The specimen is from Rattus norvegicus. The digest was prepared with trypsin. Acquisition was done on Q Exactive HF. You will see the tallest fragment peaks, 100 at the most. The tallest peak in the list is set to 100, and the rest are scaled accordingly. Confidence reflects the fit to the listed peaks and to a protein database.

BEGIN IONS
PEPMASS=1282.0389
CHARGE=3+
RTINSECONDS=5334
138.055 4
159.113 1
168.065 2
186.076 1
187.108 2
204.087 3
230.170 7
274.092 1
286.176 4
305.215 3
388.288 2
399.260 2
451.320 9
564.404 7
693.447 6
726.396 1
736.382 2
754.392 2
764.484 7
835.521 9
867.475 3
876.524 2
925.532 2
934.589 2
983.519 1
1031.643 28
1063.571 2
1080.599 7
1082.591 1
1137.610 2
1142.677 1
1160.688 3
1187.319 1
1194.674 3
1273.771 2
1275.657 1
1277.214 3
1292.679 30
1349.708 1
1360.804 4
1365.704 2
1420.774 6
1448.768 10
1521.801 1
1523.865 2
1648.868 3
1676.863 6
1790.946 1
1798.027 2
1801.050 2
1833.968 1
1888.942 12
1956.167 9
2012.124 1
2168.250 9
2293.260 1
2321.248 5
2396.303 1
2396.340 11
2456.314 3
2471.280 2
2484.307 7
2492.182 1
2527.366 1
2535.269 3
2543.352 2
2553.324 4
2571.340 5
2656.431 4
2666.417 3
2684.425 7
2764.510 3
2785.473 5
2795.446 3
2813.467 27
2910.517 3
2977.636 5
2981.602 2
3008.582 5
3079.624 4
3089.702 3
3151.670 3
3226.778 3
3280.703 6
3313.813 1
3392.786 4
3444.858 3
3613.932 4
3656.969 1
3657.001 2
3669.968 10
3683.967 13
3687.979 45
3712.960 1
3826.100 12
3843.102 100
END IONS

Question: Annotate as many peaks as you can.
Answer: 451.320 y1, 564.404 y2, 693.447 y3, 764.484 y4, 835.521 y5, 934.589 y6, 1031.643 y7, 1160.688 y8, 1273.771 y9, 1360.804 y10, 1523.865 y11, 1956.167 y12, 2168.250 y14, 2396.340 y16, 2764.510 y20, 2977.636 y22, 187.108 b2, 286.176 b3, 399.260 b4, 754.392 b7, 867.475 b8, 1080.599 b10, 1292.679 b12, 1349.708 b13, 1448.768 b14, 1676.863 b16, 1888.942 b18, 2321.248 b19, 2484.307 b20, 2571.340 b21, 2684.425 b22, 2813.467 b23, 2910.517 b24, 3151.670 b27, 3280.703 b28, 1142.677 y8-H2O, 736.382 b7-H2O, 1063.571 b10-NH3, 1275.657 b12-NH3, 2553.324 b21-H2O, 2666.417 b22-H2O, 2795.446 b23-H2O, 159.113 a2, 726.396 a7, 1420.774 a14, 1648.868 a16, 2293.260 a19, 2456.314 a20, 2543.352 a21, 2656.431 a22, 2785.473 a23, 305.215 intact tag

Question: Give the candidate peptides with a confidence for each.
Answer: SVVLMSHLGRPDGVPMPDK(tmtpro)YSLEPVAAELK(tmtpro), probability 0.99

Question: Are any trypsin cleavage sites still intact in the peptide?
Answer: 1, located after K19.

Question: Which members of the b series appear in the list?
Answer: b2, b3, b4, b7, b8, b10, b12, b13, b14, b16, b18, b19, b20, b21, b22, b23, b24, b27 and b28.

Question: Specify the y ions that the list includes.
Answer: y1, y2, y3, y4, y5, y6, y7, y8, y9, y10, y11, y12, y14, y16, y20 and y22.

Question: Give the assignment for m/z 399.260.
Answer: Peak at m/z 399.260, assigned b4: the first 4 residues (SVVL), charge 1+.